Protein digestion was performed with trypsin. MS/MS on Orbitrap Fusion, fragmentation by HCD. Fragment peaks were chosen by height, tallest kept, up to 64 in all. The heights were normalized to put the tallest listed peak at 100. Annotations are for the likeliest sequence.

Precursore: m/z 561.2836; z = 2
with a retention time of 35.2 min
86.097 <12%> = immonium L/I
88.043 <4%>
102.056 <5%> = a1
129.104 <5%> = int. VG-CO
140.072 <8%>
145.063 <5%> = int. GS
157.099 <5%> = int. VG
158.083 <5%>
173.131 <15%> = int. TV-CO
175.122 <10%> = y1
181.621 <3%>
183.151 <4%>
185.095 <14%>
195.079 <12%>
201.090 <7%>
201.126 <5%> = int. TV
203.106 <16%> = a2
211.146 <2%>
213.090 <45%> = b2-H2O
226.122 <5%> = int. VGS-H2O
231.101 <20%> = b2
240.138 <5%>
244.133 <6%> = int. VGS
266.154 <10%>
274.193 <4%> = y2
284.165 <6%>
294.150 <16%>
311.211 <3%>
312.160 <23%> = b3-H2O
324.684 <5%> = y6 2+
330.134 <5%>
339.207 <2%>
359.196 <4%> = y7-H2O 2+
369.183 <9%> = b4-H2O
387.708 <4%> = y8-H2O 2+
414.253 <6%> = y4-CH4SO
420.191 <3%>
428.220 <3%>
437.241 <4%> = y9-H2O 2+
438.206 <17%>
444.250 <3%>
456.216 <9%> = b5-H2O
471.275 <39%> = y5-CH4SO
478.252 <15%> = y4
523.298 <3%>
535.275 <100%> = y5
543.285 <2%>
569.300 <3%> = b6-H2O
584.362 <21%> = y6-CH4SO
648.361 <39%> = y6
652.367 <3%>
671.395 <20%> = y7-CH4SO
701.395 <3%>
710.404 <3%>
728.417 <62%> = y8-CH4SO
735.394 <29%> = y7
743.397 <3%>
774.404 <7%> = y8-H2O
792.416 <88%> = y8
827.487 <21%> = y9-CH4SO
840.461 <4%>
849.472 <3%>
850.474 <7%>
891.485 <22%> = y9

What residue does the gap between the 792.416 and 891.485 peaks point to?
For a gap of 99.069, the match is valine (V), with residue mass 99.068.

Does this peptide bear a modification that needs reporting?
Yes, the peptide bears oxidation on M9.

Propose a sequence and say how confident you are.
1. ETVGSLGGM[Oxidation]VR	high